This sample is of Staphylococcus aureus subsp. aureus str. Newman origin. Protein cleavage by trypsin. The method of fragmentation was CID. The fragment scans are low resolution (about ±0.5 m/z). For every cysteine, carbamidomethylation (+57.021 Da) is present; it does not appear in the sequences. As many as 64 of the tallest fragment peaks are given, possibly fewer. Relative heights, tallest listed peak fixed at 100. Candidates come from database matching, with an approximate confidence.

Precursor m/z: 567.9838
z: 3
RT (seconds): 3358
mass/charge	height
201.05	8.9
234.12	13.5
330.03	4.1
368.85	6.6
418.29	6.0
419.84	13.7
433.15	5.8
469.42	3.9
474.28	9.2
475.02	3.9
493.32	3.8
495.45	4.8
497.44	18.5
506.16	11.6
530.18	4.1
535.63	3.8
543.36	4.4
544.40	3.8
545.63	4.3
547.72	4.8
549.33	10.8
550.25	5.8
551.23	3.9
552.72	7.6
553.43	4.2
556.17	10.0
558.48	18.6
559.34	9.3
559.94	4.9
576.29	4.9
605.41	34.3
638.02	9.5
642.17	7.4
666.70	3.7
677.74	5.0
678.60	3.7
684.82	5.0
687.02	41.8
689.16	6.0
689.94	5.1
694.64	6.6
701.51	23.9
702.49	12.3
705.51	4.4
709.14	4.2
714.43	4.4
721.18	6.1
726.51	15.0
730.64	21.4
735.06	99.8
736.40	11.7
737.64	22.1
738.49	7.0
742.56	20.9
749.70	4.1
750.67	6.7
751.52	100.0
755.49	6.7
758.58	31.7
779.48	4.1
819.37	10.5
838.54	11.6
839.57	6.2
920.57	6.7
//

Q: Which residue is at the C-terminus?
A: Lysine [K].

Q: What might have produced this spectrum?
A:
#1 SVIKDVLKNENIDSK	0.99

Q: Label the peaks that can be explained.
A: {"y2": 234.12, "y8(2+)": 474.28, "y13(3+)": 506.16, "b5": 543.36, "y5": 576.29, "y11(2+)": 638.02, "b13(2+)": 735.06, "b7": 755.49, "y13(2+)": 758.58, "y7": 819.37}

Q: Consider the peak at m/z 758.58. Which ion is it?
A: m/z 758.58: y13(2+), the last 13 residues (IKDVLKNENIDSK), charge 2+.

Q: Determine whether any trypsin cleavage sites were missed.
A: Yes: after K4 and K8 (2 in all).

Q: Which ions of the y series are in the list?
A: y2, y5, y7, y8, y11 and y13.

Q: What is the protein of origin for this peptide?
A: ATP-dependent DNA helicase PcrA (pcrA, P64318), residues 119 to 133.